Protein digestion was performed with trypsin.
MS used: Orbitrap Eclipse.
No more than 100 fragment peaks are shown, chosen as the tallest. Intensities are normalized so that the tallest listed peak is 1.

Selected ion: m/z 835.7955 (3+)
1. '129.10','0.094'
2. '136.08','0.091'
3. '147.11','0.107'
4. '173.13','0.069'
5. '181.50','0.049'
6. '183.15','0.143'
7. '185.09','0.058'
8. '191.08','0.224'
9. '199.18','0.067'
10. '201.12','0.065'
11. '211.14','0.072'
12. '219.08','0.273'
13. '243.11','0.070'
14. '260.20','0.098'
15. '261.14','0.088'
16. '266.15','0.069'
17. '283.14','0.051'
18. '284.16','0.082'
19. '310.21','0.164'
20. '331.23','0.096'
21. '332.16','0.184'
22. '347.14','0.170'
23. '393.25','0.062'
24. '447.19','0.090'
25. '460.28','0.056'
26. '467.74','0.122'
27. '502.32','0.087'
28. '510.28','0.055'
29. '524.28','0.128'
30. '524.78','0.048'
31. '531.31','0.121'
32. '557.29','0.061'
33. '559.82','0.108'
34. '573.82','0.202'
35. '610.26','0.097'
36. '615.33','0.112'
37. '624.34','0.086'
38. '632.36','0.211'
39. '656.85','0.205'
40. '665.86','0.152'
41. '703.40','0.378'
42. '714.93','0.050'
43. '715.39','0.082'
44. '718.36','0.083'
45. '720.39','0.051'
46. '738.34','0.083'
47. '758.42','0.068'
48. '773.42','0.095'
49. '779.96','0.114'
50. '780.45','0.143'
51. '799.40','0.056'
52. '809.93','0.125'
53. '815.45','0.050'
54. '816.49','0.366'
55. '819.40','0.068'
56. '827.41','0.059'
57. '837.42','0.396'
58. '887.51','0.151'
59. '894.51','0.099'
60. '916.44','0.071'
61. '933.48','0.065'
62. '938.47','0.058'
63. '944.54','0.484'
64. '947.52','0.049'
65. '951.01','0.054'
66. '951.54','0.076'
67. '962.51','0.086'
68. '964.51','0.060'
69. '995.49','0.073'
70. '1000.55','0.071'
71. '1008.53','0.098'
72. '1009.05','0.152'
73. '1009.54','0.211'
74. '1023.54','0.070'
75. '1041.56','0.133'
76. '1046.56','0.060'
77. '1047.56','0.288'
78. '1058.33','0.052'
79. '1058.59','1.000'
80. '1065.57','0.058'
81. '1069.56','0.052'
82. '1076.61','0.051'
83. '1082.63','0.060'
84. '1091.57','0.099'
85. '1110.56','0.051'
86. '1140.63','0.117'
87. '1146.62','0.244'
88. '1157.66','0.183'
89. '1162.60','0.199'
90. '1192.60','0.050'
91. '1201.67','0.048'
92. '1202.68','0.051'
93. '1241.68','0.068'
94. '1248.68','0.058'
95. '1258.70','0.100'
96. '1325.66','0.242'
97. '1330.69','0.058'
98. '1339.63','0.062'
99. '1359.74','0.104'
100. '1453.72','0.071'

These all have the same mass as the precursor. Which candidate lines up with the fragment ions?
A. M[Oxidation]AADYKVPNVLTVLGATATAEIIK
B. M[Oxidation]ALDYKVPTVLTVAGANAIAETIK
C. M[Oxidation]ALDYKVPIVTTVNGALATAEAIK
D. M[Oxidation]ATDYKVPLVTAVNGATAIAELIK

Option C: M[Oxidation]ALDYKVPIVTTVNGALATAEAIK. Matches (b and y ions) = 4 for A, 14 for B, 28 for C and 4 for D.

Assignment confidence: 0.99
Marked peaks: y1 +K at 147.11; y2 +I at 260.20; y3 +A at 331.23; y4 +E at 460.28; y5 +A at 531.31; y6 +T at 632.36; y7 +A at 703.40; y8 +L at 816.49; y9 +A at 887.51; y10 +G at 944.54; y11 +N at 1058.59; y12 +V at 1157.66; y13 +T at 1258.70; y14 +T at 1359.74; b2 +M[Oxidation]A at 219.08; b3 +L at 332.16; b4 +D at 447.19; b5 +Y at 610.26; b6 +K at 738.34; b7 +V at 837.42; b8(2+) +P at 467.74; b9 +I at 1047.56; b9(2+) at 524.28; b10 +V at 1146.62; b10(2+) at 573.82; b11(2+) +T at 624.34; b15(2+) at 809.93; b20(2+) at 1023.54; y1-18 at 129.10; y6-17 at 615.33; y11-17 at 1041.56; y12-17 at 1140.63; y13-17 at 1241.68; b7-64 at 773.42; b7-18 at 819.40; b12-18 at 1330.69; b12-18(2+) at 665.86; b13-18(2+) at 715.39; a2 at 191.08; internal VT-28 at 173.13; internal PI-28 at 183.15; internal VT at 201.12; internal PI at 211.14; internal NGA at 243.11; internal VPI at 310.21; Imm-Y at 136.08